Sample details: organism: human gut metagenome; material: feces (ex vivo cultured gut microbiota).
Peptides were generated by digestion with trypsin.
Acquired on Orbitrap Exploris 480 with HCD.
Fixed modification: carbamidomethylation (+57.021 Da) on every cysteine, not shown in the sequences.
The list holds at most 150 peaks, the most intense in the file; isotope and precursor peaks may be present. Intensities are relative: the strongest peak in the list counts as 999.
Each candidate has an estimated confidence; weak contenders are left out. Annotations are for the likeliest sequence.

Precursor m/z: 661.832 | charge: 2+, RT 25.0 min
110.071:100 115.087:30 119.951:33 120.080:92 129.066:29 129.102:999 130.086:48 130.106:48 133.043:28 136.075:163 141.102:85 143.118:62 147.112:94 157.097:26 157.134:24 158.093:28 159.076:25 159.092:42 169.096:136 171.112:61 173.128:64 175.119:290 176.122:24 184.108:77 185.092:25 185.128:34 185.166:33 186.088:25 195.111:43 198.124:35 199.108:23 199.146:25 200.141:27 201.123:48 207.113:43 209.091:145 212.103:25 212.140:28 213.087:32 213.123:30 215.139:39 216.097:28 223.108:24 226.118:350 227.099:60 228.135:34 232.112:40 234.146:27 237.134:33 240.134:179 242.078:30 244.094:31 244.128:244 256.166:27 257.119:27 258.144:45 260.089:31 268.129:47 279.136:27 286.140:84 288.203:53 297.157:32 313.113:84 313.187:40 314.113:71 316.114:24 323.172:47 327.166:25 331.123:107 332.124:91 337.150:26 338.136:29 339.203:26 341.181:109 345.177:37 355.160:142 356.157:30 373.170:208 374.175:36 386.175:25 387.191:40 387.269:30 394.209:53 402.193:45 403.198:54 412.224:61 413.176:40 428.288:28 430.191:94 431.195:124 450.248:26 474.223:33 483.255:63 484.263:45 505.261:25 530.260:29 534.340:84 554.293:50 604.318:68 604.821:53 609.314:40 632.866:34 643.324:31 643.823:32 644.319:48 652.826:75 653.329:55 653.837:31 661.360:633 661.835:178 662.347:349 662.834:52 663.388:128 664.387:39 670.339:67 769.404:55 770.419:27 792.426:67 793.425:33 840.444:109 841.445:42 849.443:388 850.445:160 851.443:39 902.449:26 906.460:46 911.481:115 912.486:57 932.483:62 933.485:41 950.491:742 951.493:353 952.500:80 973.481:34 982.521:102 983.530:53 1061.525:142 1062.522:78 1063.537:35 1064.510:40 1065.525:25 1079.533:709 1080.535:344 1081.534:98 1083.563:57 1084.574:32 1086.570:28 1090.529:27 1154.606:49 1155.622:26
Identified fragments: 175.119 (y1 +R); 288.203 (y2 +I); 387.269 (y3 +V); 534.340 (y4 +F); 792.426 (y6 +EE); 849.443 (y7 +G); 950.491 (y8 +T); 1079.533 (y9 +E); 604.318 (y10^2+ +K); 244.128 (b2 +DK); 373.170 (b3 +E); 474.223 (b4 +T); 158.093 (y1-NH3); 932.483 (y8-H2O); 1061.525 (y9-H2O); 226.118 (b2-H2O); 227.099 (b2-NH3); 355.160 (b3-H2O); 257.119 (b5-H2O^2+); 345.177 (a3); 652.826 (precursor-H2O^2+); 661.835 (precursor^2+); 159.076 (TG internal); 240.134 (KE-H2O internal); 258.144 (KE internal); 316.114 (GEE internal); 120.080 (imm. F); 176.122 (y1 M+1); 374.175 (b3 M+1); 604.821 (y10^2+ M+1); 653.329 (precursor-H2O^2+ M+1); 793.425 (y6 M+1); 850.445 (y7 M+1); 851.443 (y7 M+2); 933.485 (y8-H2O M+1); 951.493 (y8 M+1); 952.500 (y8 M+2); 1062.522 (y9-H2O M+1); 1080.535 (y9 M+1); 1081.534 (y9 M+2)
Peptide candidates:
1. DKETGEEFVIR | 99%
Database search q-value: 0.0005